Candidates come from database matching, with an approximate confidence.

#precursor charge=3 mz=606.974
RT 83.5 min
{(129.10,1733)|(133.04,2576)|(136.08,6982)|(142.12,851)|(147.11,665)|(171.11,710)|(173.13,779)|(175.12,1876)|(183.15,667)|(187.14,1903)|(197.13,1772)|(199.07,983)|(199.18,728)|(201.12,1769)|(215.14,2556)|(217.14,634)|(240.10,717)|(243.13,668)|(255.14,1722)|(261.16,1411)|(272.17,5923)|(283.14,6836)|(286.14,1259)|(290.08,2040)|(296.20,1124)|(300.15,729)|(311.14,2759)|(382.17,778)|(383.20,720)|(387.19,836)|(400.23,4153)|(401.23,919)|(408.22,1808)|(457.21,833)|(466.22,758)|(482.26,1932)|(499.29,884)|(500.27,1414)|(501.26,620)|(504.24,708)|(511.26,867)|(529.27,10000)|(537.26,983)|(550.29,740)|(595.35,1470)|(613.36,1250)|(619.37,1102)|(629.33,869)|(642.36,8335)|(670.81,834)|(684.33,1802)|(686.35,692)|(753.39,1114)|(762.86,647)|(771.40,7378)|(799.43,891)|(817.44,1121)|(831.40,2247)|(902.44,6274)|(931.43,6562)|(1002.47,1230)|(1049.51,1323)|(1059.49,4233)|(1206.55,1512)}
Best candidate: ITVADLFGAC[+57.0215]EIEQPR (confident, 99%)
Modified residues: carbamidomethylation on C10; Formula: C79H127N21O26S; Calculated mass: 1817.8982 Da; Share of listed intensity explained: 63%; Backbone bonds with an ion: 12 of 15; Source protein: glutathione transferase (100118227, A0A7M6UDL9); Taxon: Nasonia vitripennis; Stretches of unproven order: I1-T2, V3-D5
Fragment annotation: 133.04: Imm-C(cam), 171.11: int. VA, 173.13: int. TV-CO, 175.12: y1, 187.14: a2, 197.13: b2-H2O, 201.12: int. TV, 215.14: b2, 243.13: int. EI, 255.14: y2-NH3, 272.17: y2, 286.14: int. VAD, 290.08: int. C[+57.0215]E, 296.20: b3-H2O, 300.15: int. ADL, 387.19: int. TVAD, 400.23: y3, 457.21: y7-H2O^2, 466.22: y7^2, 482.26: b5-H2O, 500.27: b5, 511.26: y4-H2O, 529.27: y4, 595.35: b6-H2O, 613.36: b6, 642.36: y5, 753.39: y6-H2O, 771.40: y6, 799.43: b8-H2O, 817.44: b8, 931.43: y7, 1002.47: y8, 1059.49: y9, 1206.55: y10

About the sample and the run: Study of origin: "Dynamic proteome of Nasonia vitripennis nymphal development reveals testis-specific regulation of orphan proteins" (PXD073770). Origin (species): Nasonia vitripennis. Proteolysis was carried out with trypsin. Instrument for these spectra: Q Exactive HF.